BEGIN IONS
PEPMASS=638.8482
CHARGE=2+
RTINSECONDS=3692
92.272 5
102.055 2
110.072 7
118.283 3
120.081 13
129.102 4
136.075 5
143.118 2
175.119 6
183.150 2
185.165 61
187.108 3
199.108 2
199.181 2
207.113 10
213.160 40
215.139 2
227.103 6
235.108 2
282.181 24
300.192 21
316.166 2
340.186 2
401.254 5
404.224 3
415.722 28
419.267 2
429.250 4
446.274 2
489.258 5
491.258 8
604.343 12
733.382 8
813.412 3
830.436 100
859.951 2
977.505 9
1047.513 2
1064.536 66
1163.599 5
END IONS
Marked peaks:
  175.119 y1+ +R
  404.224 y4+ +GTA
  491.258 y5+ +S
  604.343 y6+ +L
  733.382 y7+ +E
  830.436 y8+ +P
  415.722 y8++
  977.505 y9+ +F
  489.258 y9++
  1064.536 y10+ +S
  1163.599 y11+ +V
  213.160 b2+ +IV
  300.192 b3+ +S
  813.412 y8-NH3+
  1047.513 y10-NH3+
  282.181 b3-H2O+
  429.250 b4-H2O+
  185.165 a2+
  187.108 internal VS
  199.108 internal PE-CO
  207.113 internal SF-CO
  227.103 internal PE
  235.108 internal SF
  340.186 internal PEL
  102.055 Imm-E
  120.081 Imm-F
Best candidate: IVSFPELSGTAR
Conf.: confident, 99%
Modifications: none | Formula: C57H93N15O18 | Calculated mass: 1275.6823 Da | Error: -0.4 ppm | Intensity explained: 91% | Precursor neutral mass: 1275.682 Da | Residues the ladder does not order: G9-A11

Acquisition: In terms of species, the sample is from Paracoccus denitrificans SD1. Conditions of this sample: material: cells. The digestion used trypsin. Mass spectrometer Orbitrap Exploris 480, fragmentation HCD.